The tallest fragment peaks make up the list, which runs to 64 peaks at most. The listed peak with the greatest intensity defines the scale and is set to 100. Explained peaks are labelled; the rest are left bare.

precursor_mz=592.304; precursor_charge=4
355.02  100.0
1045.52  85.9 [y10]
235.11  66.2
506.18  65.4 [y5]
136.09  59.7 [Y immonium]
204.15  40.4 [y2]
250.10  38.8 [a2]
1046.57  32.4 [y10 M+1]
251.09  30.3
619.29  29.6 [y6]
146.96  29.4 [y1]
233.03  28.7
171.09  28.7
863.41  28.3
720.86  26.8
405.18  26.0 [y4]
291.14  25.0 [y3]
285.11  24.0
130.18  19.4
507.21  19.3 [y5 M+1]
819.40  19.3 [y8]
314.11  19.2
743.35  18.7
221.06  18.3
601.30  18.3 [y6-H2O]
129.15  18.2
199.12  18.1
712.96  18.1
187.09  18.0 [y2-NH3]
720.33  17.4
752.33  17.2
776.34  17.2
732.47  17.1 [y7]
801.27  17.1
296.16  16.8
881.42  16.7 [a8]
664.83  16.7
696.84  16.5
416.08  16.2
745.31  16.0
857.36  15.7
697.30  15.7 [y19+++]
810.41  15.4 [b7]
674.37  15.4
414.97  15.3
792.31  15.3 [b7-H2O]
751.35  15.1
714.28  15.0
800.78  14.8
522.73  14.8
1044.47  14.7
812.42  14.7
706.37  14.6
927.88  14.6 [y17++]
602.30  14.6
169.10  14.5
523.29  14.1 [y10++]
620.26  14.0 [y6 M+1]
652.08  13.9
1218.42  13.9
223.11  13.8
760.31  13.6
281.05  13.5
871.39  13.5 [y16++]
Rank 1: NYPHIQGVQFHPESILTNSGK
Match probability: 99%
Mods: none
Elemental formula: C106H160N30O32
Calculated monoisotopic mass: 2365.1815 Da
Matched intensity: 43%
Cleavages seen: 13 of 20
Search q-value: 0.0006
Protein match: Anthranilate synthase, component II (Tery_5029, Q10UY3)
Protein positions: 165-185
Observed mass: 2365.187 Da

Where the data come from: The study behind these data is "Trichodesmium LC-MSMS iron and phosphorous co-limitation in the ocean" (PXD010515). Sample organism: Trichodesmium erythraeum IMS101. Trichodesmium erythraeum IMS101 was grown under replete, iron-limited, phosphorus-limited and Fe/P co-limited conditions. Cell lines had been selected under 380 or 750 ppm CO2 for about 7 years. The study compares label-free proteomes across nutrient and CO2 treatments with three biological replicates each. Proteins extracted, embedded in polyacrylamide tube gel, reduced, alkylated, trypsin digested, peptides extracted; label-free LC-MS/MS on Orbitrap Fusion. The sample: strain: IMS101. enzyme=trypsin. Acquisition instrument: Orbitrap Fusion. Expect fragment mass errors of up to 0.5 m/z.